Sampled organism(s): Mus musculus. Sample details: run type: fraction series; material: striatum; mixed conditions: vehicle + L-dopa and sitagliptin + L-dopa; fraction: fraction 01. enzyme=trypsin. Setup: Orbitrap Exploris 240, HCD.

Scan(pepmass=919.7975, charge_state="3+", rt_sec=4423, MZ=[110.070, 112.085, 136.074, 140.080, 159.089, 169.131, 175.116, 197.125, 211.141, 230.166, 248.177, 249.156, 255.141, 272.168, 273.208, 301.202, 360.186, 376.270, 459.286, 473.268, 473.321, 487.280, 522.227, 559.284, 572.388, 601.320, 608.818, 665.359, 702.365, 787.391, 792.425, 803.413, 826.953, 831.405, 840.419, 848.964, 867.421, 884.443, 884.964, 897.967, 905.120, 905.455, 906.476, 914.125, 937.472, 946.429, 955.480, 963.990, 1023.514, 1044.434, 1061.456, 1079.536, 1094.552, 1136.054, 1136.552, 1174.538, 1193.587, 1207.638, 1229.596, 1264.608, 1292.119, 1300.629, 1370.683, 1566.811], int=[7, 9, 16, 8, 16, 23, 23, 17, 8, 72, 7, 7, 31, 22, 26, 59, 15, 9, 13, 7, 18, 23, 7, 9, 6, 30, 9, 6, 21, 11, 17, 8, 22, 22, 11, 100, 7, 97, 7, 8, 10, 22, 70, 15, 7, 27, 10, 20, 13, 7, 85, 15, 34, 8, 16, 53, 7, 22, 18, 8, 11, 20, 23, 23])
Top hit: (+229.16)-AWNTEDDLPVYLARPGSAAQTPR
Certainty: very strong
Elemental formula: C119[13C]4H190N33[15N]O38 | Mass error: -13.7 ppm | Explained intensity: 81% | Bond coverage: 12 of 22 | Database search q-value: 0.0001 | From protein: Dihydropyrimidinase-related protein 1 (Crmp1, Q6P1J1) | Location: 7-29 | Species: Mus musculus | Observed mass: 2756.371 Da | Stretches of unproven order: P9-R14, G16-T21
Labelled peaks: 112.085 immonium R-NH3; 136.074 immonium Y; 159.089 immonium W; 169.131 internal PV-CO; 175.116 y_1; 197.125 internal PV; 211.141 internal LP; 230.166 whole tag; 255.141 y_2-NH3; 272.168 y_2; 273.208 a_1; 301.202 b_1; 360.186 internal PVY; 459.286 a_2; 473.268 internal LPVY; 487.280 b_2; 601.320 b_3; 702.365 b_4; 787.391 y_8; 792.425 y_15++; 803.413 a_5; 831.405 b_5; 848.964 y_16++; 867.421 y_9-NH3; 884.443 y_9; 897.967 y_17-NH3++; 906.476 y_17++; 914.125 parent-NH3+++; 937.472 b_14++; 946.429 b_6; 955.480 y_18-NH3++; 963.990 y_18++; 1023.514 y_10-NH3; 1044.434 b_7-NH3; 1061.456 b_7; 1094.552 y_11-NH3; 1136.054 y_21++; 1136.552 y_21++ isotope; 1174.538 b_8; 1207.638 y_12-NH3; 1566.811 y_15-NH3